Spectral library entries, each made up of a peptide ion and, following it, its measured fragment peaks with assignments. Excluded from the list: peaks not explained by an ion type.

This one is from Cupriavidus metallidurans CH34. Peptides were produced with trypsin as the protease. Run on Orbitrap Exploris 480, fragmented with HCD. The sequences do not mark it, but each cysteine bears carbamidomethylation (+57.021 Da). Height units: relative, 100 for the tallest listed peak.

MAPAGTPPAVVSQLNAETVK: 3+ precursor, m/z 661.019
m/z 175.090 I 37 a2
m/z 203.084 I 23 b2
m/z 226.119 I 18 int PAG
m/z 246.182 I 14 y2
m/z 266.149 I 35 int PPA
m/z 268.164 I 12 int PAV
m/z 297.156 I 12 int APAG
m/z 327.167 I 20 int PAGT
m/z 347.231 I 33 y3
m/z 365.219 I 54 int PPAV
m/z 464.288 I 25 int PPAVV
m/z 476.269 I 18 y4
m/z 511.240 I 17 b6-H2O
m/z 529.244 I 29 b6
m/z 547.310 I 27 y5
m/z 643.336 I 14 y6-H2O
m/z 726.911 I 19 y14²⁺
m/z 727.416 I 24 y14²⁺ iso1
m/z 774.437 I 64 y7
m/z 776.365 I 23 b9-H2O
m/z 794.390 I 26 b9
m/z 885.470 I 21 y8-NH3
m/z 893.451 I 25 b10
m/z 902.491 I 24 y8
m/z 971.513 I 14 y9-H2O
m/z 972.507 I 16 y9-NH3
m/z 989.526 I 100 y9
m/z 1088.598 I 35 y10
Reliability: 0.99

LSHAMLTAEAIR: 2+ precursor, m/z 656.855
m/z 175.119 I 27 y1
m/z 181.108 I 9 int HA-CO
m/z 209.104 I 34 int HA
m/z 225.098 I 18 int SH
m/z 278.127 I 5 int SHA-H2O
m/z 296.136 I 12 int SHA
m/z 320.173 I 22 b3-H2O
m/z 338.182 I 30 b3
m/z 359.242 I 11 y3
m/z 381.225 I 8 a4
m/z 409.222 I 15 b4
m/z 556.798 I 29 y10²⁺
m/z 559.325 I 11 y5
m/z 600.314 I 11 y11²⁺
m/z 660.365 I 34 y6
m/z 773.451 I 46 y7
m/z 904.490 I 91 y8
m/z 975.530 I 100 y9
Reliability: 0.99

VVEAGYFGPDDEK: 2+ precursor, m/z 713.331
m/z 155.082 I 7 int GP
m/z 171.149 I 100 a2
m/z 199.144 I 52 b2
m/z 258.111 I 9 int EAG
m/z 258.145 I 7 y2-H2O
m/z 328.113 I 7 int PDD
m/z 328.187 I 12 b3
m/z 385.136 I 13 int GPDD
m/z 391.184 I 9 y3
m/z 585.246 I 8 y5-H2O
m/z 603.262 I 28 y5
m/z 660.287 I 53 y6
m/z 807.348 I 40 y7
m/z 970.419 I 8 y8
m/z 1027.441 I 30 y9
m/z 1098.479 I 22 y10
m/z 1209.509 I 11 y11-H2O
m/z 1227.526 I 17 y11
Reliability: 0.99